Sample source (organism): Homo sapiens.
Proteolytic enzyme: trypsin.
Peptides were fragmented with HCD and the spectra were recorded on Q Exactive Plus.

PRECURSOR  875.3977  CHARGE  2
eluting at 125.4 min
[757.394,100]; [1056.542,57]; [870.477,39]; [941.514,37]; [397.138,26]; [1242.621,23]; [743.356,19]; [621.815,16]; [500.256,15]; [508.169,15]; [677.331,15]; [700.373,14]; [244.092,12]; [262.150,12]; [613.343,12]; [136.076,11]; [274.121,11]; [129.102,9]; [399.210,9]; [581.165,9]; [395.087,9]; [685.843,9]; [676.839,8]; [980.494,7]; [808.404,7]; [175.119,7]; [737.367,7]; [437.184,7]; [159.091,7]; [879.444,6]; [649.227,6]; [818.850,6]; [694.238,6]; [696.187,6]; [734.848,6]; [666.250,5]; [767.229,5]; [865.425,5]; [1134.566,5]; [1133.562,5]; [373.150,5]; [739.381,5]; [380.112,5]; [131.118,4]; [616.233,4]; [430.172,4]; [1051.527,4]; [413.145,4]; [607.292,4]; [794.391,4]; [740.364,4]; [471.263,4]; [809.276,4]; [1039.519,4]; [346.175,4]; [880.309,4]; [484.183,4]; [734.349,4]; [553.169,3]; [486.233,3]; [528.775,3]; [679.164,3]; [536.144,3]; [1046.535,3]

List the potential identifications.
1) IC(triox)DQWDALGSLTHSR, 90%

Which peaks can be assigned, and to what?
imm. W 159.091; y1 175.119; DQ internal 244.092; y2 262.150; WDA internal 373.150; b3 380.112; C(triox)DQ internal 395.087; y3 399.210; DQW internal 430.172; y9++ 471.263; WDAL internal 486.233; y4 500.256; b4 508.169; y10++ 528.775; C(triox)DQW internal 581.165; y5 613.343; y11++ 621.815; y12-H2O++ 676.839; y12-NH3++ 677.331; y12++ 685.843; y6 700.373; y13-H2O++ 734.349; y13-NH3++ 734.848; y7-H2O 739.381; y7-NH3 740.364; y13++ 743.356; y7 757.394; b6 809.276; y14++ 818.850; y8 870.477; b7 880.309; y9 941.514; y10-NH3 1039.519; y10 1056.542; y11 1242.621

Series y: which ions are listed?
y1, y2, y3, y4, y5, y6, y7, y8, y9, y10, y11, y12, y13 and y14.

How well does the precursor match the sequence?
Against the calculated m/z of 875.3967, the error is +1.2 ppm.

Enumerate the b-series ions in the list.
b3, b4, b6 and b7.

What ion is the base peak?
m/z 757.394 corresponds to y7, i.e. the last 7 residues (GSLTHSR), charge 1+.